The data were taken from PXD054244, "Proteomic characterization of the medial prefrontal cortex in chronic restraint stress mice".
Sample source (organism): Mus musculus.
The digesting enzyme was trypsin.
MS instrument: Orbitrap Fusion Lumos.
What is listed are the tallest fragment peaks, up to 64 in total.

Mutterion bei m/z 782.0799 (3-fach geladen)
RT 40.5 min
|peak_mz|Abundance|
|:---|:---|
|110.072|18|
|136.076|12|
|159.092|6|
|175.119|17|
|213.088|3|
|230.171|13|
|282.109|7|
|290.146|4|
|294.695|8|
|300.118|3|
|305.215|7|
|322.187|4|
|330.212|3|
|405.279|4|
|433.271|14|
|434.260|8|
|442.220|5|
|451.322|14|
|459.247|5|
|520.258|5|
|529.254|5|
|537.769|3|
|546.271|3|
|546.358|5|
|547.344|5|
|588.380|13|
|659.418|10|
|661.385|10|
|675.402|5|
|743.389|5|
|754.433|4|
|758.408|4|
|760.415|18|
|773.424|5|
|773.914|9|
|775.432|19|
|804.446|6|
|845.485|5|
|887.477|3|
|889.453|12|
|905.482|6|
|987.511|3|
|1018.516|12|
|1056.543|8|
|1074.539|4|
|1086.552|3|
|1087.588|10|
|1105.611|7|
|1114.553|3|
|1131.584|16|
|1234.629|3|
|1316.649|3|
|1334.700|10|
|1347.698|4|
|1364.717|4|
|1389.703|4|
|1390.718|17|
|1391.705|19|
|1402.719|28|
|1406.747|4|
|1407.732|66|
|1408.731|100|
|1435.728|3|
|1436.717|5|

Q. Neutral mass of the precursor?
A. Take the m/z, subtract 1.00728, multiply what remains by 3, and you get 2343.218 Da.

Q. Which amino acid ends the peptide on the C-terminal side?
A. K, that is, lysine.

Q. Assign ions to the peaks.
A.
ion	m/z
b4	775.432
imm H	110.072
y1	451.322
y2	588.380
imm Y	136.076
b3	661.385
y3	659.418
y2++	294.695
b7-H2O	1056.543
b1	434.260
intact tag	305.215
int PDS-H2O	282.109
imm W	159.092
b2	547.344
b7	1074.539
b4-NH3	758.408
b6	987.511
y3++	330.212
int PDS	300.118

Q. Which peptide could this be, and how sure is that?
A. (+304.21)-EINNPDSVYYWAHK(+304.21)
Certainty: 0.99
Looks chimeric with: (+304.21)-QIEETLSHFR (2+), giving y1 175.119, y2 322.187, y3 459.247, b2 546.358, b3 675.402, y6 760.415, b4 804.446, y7 889.453, b7 1105.611, y9 1131.584